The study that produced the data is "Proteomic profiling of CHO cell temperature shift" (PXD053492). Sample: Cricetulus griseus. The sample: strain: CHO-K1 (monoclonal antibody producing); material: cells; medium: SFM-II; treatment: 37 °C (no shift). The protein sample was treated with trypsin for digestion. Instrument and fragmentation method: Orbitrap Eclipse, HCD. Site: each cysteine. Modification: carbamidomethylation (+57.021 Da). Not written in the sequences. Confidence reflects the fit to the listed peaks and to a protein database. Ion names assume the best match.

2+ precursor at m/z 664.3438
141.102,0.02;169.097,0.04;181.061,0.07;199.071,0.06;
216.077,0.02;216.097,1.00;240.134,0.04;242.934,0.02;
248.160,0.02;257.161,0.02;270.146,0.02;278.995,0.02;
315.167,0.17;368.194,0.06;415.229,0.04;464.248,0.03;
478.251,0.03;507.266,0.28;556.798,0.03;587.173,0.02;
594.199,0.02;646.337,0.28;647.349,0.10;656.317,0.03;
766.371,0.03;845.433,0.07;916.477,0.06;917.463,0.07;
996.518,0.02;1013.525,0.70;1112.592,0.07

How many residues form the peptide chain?
Length: 13 residues.

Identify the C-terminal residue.
K (lysine).

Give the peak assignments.
248.160: y_2
478.251: y_4
646.337: y_6
845.433: y_8
916.477: y_9
1013.525: y_10
507.266: y_10^2
1112.592: y_11
556.798: y_11^2
216.097: b_2
315.167: b_3
199.071: b_2-17
141.102: int. PA-28
169.097: int. PA
240.134: int. PAA
270.146: int. PAT
368.194: int. PAAQ

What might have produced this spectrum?
SQVPAAQPATETK, 0.99